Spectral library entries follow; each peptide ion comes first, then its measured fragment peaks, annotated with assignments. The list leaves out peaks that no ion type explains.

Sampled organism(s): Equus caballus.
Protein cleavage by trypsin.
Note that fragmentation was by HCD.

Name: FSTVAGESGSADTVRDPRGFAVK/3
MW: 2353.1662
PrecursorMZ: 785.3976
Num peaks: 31
147.113 4 y1
171.113 4 internal-VA
173.129 14 internal-TV-CO
183.113 3 internal-TV-H2O
201.123 7 internal-TV
207.112 8 a2
217.098 11 b2-H2O
235.109 5 b2
318.145 28 b3-H2O
318.181 2 internal-FAV
336.157 2 b3
359.192 2 internal-STVA
387.735 7 y7++
417.215 7 b4-H2O
472.251 7 internal-DTVR
529.289 2 internal-PRGFA
623.358 8 y11++
628.358 5 internal-PRGFAV
757.443 6 y7-NH3
774.463 100 y7
788.411 2 y15++
831.933 9 y16++
896.442 8 y17++
915.961 2 y18-H2O++
924.963 23 y18++
951.482 1 y19-H2O++
960.484 27 y19++
1010.018 9 y20++
1060.545 2 y21++
1104.060 2 y22++
1104.555 3 y22++ iso1
Match probability: 99%

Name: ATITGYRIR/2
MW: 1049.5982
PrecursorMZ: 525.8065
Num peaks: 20
145.097 15 a2
155.082 11 b2-H2O
158.091 10 y1-NH3
173.092 26 b2
175.119 66 y1
187.144 100 internal-TI-CO
215.139 41 internal-TI
268.165 15 b3-H2O
288.203 8 y2
383.223 11 y6++
439.764 18 y7++
490.287 20 y8++
516.804 15 precursor-H2O++
647.364 37 y5-NH3
664.389 15 y5
748.411 67 y6-NH3
763.412 13 b7
765.438 30 y6
861.500 17 y7-NH3
878.516 9 y7
Match probability: 99%